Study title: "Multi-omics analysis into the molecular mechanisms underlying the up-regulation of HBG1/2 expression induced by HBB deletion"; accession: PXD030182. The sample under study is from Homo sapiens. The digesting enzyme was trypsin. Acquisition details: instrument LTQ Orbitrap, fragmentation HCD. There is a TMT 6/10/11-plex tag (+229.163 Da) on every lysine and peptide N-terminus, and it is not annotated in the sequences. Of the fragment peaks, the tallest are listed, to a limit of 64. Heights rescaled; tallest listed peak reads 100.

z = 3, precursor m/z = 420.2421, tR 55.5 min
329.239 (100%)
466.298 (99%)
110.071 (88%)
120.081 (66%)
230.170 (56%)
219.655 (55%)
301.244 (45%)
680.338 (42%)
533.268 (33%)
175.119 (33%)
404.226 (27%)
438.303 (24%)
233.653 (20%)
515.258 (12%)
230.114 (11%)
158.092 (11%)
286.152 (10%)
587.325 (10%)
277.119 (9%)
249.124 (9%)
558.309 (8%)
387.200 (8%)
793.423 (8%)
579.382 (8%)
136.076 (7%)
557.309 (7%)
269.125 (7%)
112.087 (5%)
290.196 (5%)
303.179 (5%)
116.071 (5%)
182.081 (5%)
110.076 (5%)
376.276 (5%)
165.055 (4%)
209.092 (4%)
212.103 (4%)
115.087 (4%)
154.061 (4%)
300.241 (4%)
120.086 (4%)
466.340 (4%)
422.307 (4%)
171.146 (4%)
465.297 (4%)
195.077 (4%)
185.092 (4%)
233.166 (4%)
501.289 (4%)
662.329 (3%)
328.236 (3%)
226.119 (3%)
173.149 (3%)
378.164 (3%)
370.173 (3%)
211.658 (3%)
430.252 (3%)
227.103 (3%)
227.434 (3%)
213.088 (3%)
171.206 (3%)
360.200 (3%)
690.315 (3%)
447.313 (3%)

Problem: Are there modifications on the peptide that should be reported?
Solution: None to report.

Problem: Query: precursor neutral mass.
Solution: 1257.704 Da; that is (m/z − 1.00728) times 3.

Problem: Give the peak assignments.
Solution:
  175.119 y1 +R
  303.179 y2 +Q
  404.226 y3 +T
  533.268 y4 +E
  680.338 y5 +F
  793.423 y6 +L
  329.239 b1 +V
  466.298 b2 +H
  233.653 b2++
  579.382 b3 +L
  290.196 b3++
  158.092 y1-NH3
  286.152 y2-NH3
  387.200 y3-NH3
  515.258 y4-H2O
  662.329 y5-H2O
  301.244 a1
  438.303 a2
  212.103 int TQ-H2O
  230.114 int TQ
  249.124 int FE-CO
  277.119 int FE
  378.164 int FET
  110.071 H immonium
  112.087 R-NH3 immonium
  120.081 F immonium
  230.170 whole tag

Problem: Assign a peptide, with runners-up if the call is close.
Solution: VHLFETQR (confidence 99%)

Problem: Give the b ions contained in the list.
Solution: b1, b2 and b3.

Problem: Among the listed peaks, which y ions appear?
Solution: y1, y2, y3, y4, y5 and y6.